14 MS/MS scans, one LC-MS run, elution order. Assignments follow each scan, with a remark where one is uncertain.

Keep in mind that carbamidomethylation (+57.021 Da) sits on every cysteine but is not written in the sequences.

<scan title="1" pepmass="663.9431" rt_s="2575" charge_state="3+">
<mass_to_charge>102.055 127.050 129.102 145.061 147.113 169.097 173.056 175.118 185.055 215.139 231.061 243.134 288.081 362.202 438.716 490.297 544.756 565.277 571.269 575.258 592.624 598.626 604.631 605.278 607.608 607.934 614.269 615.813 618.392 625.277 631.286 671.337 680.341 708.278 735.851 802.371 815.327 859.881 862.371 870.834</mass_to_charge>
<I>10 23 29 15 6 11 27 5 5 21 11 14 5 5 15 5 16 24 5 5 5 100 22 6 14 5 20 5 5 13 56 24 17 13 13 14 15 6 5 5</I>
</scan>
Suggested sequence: GDDDEES(ph)DEEAVKKTNK at M+1
Confidence in the match: near certain
Modified residues: phosphorylation on S7
Fragment matches:
Imm-E 102.055
y1-18 129.102
a2 145.061
y1 147.113
b2 173.056
b3 288.081
y3 362.202
y4 490.297
y11-98^2 615.813
y5 618.392
y12-98^2 680.341
y14-98^2 802.371
y15-98^2 859.881

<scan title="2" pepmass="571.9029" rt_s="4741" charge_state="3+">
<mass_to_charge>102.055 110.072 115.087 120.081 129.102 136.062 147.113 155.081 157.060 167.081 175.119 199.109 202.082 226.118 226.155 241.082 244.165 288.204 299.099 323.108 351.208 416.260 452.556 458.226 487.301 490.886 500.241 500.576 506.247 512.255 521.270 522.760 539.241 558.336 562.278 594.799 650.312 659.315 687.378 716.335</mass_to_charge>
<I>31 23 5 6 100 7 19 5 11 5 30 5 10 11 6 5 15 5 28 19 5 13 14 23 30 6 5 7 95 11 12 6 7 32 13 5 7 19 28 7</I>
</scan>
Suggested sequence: S(ph)DNEEEDKEAAQLR
Confidence in the match: near certain
Modified residues: phosphorylation on S1
Fragment matches:
Imm-E 102.055
y1 175.119
y2 288.204
b3-98 299.099
y3 416.260
y4 487.301
y9-18^2 521.270
p-98^3 539.241
y5 558.336
y10^2 594.799
y11-18^2 650.312
y11^2 659.315
y6 687.378
y12^2 716.335

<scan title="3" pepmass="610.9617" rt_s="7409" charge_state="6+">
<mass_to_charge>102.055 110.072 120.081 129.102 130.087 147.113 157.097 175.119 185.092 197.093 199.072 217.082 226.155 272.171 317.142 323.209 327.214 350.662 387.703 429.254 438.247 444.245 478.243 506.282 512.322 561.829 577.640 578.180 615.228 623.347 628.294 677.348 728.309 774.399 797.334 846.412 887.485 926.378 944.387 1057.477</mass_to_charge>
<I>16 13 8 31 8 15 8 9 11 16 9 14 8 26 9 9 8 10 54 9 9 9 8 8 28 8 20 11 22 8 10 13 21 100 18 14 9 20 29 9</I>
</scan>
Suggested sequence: not identified

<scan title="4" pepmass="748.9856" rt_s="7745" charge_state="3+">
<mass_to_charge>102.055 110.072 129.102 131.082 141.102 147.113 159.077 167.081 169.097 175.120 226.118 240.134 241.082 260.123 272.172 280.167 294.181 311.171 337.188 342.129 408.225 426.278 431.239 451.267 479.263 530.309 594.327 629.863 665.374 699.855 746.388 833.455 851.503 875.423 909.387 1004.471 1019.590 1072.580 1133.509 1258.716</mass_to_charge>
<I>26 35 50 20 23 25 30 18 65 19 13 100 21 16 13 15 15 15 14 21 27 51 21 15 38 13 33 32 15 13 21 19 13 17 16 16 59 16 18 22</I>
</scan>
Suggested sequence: SATPS(ph)PSSSTQEEESEVHFK at M+1
Confidence in the match: likely
Next best: SATPSPS(ph)SSTQEEESEVHFK at M+1 [long shot]; SATPSPSSS(ph)TQEEESEVHFK at M+1 [long shot]; SATPSPSS(ph)STQEEESEVHFK at M+1 [long shot]
These differ only in where the modification sits.
Fragment matches under the best match:
Imm-E 102.055
Imm-H 110.072
y1-18 129.102
a2 131.082
y1 147.113
b2 159.077
b3 260.123
y2 294.181
y3 431.239
y4 530.309
y6 746.388
y7 875.423
y8 1004.471
y9 1133.509

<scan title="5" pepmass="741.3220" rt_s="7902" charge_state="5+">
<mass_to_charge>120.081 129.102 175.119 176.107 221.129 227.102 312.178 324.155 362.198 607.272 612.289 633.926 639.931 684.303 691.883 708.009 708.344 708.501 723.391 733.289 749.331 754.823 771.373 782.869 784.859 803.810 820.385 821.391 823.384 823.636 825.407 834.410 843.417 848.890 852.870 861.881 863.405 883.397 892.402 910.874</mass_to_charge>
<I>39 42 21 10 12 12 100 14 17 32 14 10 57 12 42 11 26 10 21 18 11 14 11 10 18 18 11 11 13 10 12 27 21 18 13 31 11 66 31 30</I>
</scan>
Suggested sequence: KSS(ph)FNVSDVARPEAAGSPPEEGGCTEGT(ph)PAKDHR at M+2
Confidence in the match: long shot
Next best: KSSFNVS(ph)DVARPEAAGSPPEEGGCTEGT(ph)PAKDHR at M+2 [long shot]; KS(ph)SFNVSDVARPEAAGSPPEEGGCTEGT(ph)PAKDHR at M+2 [long shot]; KSS(ph)FNVSDVARPEAAGSPPEEGGCT(ph)EGTPAKDHR at M+2 [long shot]
These differ only in where the modification sits.
Fragment matches under the best match:
Imm-F 120.081
y1 175.119
internal-PE 227.102
y2 312.178
internal-PPE 324.155
y6^2 362.198
y17^3 639.931
y13-98^2 684.303
y6 723.391
y13^2 733.289
b14^2 784.859
b15^2 820.385
b17-98^2 843.417
b16^2 848.890
y16-98^2 861.881
b17-18^2 883.397
b17^2 892.402
y16^2 910.874

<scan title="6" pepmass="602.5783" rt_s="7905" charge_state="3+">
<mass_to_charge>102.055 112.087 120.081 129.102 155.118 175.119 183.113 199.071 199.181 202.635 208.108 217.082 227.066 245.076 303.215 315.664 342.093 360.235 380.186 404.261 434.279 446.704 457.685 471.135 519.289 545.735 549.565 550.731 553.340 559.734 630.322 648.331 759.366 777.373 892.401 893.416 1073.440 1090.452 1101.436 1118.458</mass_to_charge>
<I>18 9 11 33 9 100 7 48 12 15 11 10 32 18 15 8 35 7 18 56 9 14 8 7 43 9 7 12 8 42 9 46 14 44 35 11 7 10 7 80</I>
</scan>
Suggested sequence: unassigned

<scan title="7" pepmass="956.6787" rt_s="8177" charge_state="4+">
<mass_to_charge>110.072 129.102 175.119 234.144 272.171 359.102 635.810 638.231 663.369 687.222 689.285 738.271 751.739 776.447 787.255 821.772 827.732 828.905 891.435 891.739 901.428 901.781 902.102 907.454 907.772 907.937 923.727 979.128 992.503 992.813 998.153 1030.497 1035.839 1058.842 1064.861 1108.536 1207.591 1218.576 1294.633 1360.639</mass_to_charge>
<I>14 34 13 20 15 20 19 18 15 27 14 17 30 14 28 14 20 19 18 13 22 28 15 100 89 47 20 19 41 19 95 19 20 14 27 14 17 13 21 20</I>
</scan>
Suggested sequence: S(ph)SSCESLGSQPAAARPPSVDSLSSASTSHSENSVHTK at M+1
Confidence in the match: long shot
Next best: SS(ph)SCESLGSQPAAARPPSVDSLSSASTSHSENSVHTK at M+1 [long shot]; SSSCES(ph)LGSQPAAARPPSVDSLSSASTSHSENSVHTK at M+1 [long shot]; SSS(ph)CESLGSQPAAARPPSVDSLSSASTSHSENSVHTK at M+1 [long shot]
These differ only in where the modification sits.
Fragment matches under the best match:
Imm-H 110.072
y1-18 129.102
y24^3 827.732
y8 901.428
y27^3 907.454
y29^3 979.128
y30^3 998.153
y20^2 1030.497
y31^3 1035.839
y32^3 1064.861
y27^2 1360.639

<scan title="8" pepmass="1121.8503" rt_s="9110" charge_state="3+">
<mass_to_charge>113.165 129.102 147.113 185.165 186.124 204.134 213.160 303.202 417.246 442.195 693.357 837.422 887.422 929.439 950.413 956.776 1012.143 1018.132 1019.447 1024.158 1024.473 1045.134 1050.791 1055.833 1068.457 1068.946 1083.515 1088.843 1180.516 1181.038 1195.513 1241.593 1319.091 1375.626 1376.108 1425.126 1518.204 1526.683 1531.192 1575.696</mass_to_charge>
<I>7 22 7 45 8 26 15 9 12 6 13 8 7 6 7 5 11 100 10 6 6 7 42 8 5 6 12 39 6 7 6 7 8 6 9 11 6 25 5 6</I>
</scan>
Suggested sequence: VLPSEQESTKKPYRIES(ph)DEEEDFENVGK at M+1
Confidence in the match: very likely
Modified residues: phosphorylation on S17
Fragment matches:
y1-18 129.102
y1 147.113
a2 185.165
y2-18 186.124
y2 204.134
b2 213.160
y3 303.202
y4 417.246
internal-PSEQ 442.195
y6 693.357
y17-98^2 1019.447
y26^3 1050.791
y10 1195.513
y21-98^2 1241.593
y26^2 1575.696

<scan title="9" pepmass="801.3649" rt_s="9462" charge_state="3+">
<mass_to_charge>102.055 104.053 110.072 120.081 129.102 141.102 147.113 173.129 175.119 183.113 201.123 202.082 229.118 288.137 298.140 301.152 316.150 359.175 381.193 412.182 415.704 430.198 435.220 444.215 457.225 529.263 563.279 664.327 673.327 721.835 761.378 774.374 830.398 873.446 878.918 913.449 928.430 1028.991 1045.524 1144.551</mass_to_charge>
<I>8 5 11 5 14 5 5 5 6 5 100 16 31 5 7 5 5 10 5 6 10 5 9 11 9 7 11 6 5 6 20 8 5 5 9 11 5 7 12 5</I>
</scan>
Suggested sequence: DLSNVSNIHSSFATS(ph)PTGASNSK at M+1
Confidence in the match: very likely
Modified residues: phosphorylation on S15
Fragment matches:
Imm-H 110.072
Imm-F 120.081
y1-18 129.102
y1 147.113
a2 201.123
internal-SN 202.082
b2 229.118
b3-18 298.140
internal-SNV 301.152
b3 316.150
y8^2 381.193
b4-18 412.182
y9-98^2 415.704
b4 430.198
y4 435.220
b5 529.263
y6 563.279
y7 664.327
y8 761.378
y9-98 830.398

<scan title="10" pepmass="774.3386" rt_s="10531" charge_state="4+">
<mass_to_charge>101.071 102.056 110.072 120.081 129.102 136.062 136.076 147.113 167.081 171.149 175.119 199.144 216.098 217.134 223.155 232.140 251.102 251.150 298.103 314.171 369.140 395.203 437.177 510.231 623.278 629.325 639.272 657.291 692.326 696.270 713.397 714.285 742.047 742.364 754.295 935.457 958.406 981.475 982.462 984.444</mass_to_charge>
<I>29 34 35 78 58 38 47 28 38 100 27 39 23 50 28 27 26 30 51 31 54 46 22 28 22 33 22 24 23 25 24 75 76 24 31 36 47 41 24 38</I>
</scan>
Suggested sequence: HISESCPFPS(ph)PGGQLAEVHSVS(ph)PEQGAK at M+2
Confidence in the match: long shot
Next best: HISESCPFPSPGGQLAEVHS(ph)VS(ph)PEQGAK at M+2 [long shot]; HISESCPFPS(ph)PGGQLAEVHS(ph)VSPEQGAK at M+2 [long shot]
These differ only in where the modification sits.
Fragment matches under the best match:
Imm-Q 101.071
Imm-E 102.056
Imm-H 110.072
Imm-F 120.081
y1-18 129.102
y1 147.113
a2 223.155
b2 251.150
internal-LAE 314.171
y6 629.325
b6-18 696.270
b6 714.285
b8 958.406

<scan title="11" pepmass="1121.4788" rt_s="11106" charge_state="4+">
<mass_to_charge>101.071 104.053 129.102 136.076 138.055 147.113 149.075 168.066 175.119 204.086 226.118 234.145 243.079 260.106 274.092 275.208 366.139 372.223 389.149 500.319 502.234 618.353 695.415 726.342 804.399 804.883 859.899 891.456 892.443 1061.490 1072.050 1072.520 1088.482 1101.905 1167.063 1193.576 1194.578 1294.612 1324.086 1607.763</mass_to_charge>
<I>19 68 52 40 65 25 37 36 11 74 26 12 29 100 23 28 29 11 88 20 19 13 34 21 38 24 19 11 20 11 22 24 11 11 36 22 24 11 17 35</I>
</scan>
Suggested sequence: MQELYGDGKDGDT(ph)QTDAGGEPDSLGQQPTDTPYEWDLDKK at M+2
Confidence in the match: long shot
Next best: MQELYGDGKDGDTQT(ph)DAGGEPDSLGQQPTDTPYEWDLDKK at M+2 [long shot]; MQELY(ph)GDGKDGDTQTDAGGEPDSLGQQPTDTPYEWDLDKK at M+2 [long shot]; MQELYGDGKDGDTQTDAGGEPDS(ph)LGQQPTDTPYEWDLDKK at M+2 [long shot]
These differ only in where the modification sits.
Fragment matches under the best match:
Imm-Q 101.071
Imm-M 104.053
y1-18 129.102
Imm-Y 136.076
y1 147.113
internal-QP 226.118
b2-17 243.079
b2 260.106
y2 275.208
y3-18 372.223
b3 389.149
b4 502.234
y5 618.353
y13^2 804.399
y14-17^2 859.899
y20^2 1167.063
y9 1193.576
y9 isotope 1194.578
y10 1294.612
y24^2 1324.086
y13 1607.763

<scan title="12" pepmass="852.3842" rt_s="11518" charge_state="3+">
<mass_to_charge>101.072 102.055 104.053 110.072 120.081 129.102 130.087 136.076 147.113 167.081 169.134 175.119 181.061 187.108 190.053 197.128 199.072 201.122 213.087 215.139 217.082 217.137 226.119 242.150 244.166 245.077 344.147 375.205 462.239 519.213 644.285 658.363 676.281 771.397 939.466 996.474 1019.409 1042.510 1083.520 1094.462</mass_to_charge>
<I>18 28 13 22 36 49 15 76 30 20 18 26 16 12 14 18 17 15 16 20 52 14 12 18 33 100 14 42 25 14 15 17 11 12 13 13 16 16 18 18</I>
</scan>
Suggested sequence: DEVSDTDSGIILQSGPDS(ph)PVSPMK at M+1
Confidence in the match: very likely
Modified residues: phosphorylation on S18
Fragment matches:
Imm-Q 101.072
Imm-E 102.055
Imm-M 104.053
y1-18 129.102
y1-17 130.087
y1 147.113
internal-PV-28 169.134
internal-VS 187.108
internal-PV 197.128
internal-PD 213.087
a2 217.082
internal-LQ 242.150
b2 245.077
b3 344.147
y3 375.205
y4 462.239
y6 658.363
y9-98 939.466
y10-98 996.474
b10 1019.409
y11-98 1083.520
y10 1094.462

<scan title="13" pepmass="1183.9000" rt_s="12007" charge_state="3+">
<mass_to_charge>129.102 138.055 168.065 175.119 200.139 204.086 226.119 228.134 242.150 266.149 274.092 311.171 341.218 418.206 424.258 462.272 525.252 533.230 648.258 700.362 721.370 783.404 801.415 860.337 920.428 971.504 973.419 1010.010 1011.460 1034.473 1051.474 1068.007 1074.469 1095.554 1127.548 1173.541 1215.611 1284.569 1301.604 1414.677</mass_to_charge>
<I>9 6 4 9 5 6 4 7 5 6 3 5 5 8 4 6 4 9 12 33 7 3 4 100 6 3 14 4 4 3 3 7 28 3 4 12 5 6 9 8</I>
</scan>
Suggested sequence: KINSS(ph)PNVNTTASGVEDLNIIQVTIPDDDNER at M+1
Confidence in the match: likely
Next best: KINS(ph)SPNVNTTASGVEDLNIIQVTIPDDDNER at M+1 [long shot]
These differ only in where the modification sits.
Fragment matches under the best match:
y1 175.119
internal-IN-28 200.139
internal-IN 228.134
internal-IQ 242.150
internal-PNV 311.171
internal-LNI 341.218
y3 418.206
y4 533.230
y5 648.258
y7 860.337
b8 920.428
y8 973.419
b19^2 1011.460
b9 1034.473
b20^2 1068.007
y9 1074.469
y10 1173.541
y11-17 1284.569
y11 1301.604
y12 1414.677

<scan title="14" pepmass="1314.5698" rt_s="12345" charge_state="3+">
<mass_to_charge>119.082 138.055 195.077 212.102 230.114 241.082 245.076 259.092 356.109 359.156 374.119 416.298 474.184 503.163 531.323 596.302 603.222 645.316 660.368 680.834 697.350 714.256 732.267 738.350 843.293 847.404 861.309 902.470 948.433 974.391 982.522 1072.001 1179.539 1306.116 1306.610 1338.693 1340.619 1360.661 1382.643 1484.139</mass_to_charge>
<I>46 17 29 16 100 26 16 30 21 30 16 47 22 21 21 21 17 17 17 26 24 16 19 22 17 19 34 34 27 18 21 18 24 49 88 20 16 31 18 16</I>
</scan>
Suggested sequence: TQEDEEEISTS(ph)PGVSEFVSDAFDACNLNQEDLRK at M+2
Confidence in the match: very likely
Modified residues: phosphorylation on S11
Fragment matches:
b2-18 212.102
b2 230.114
internal-EE-18 241.082
internal-ED 245.076
internal-EE 259.092
internal-EDE-18 356.109
b3 359.156
internal-EDE 374.119
y3 416.298
b4 474.184
internal-EDEE 503.163
y4 531.323
b5 603.222
y10^2 645.316
y5 660.368
y11^2 680.834
b6-18 714.256
b6 732.267
y12^2 738.350
b7-18 843.293
y14^2 847.404
b7 861.309
y7 902.470
y16^2 948.433
b8 974.391
y20^2 1179.539
y23^2 1306.116
y23^2 isotope 1306.610
y24-98^2 1340.619
y11 1360.661

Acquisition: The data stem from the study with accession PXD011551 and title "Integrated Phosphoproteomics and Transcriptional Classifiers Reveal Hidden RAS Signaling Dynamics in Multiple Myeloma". Sample organism: Homo sapiens. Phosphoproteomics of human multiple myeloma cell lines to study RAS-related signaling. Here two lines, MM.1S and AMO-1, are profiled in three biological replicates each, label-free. Sample conditions: health: multiple myeloma; strain: MM.1S; extract: phosphopeptide enrichment (Fe3+-IMAC). Proteins were proteolysed with trypsin. Tandem mass spectra were obtained on Q Exactive Plus by means of HCD fragmentation.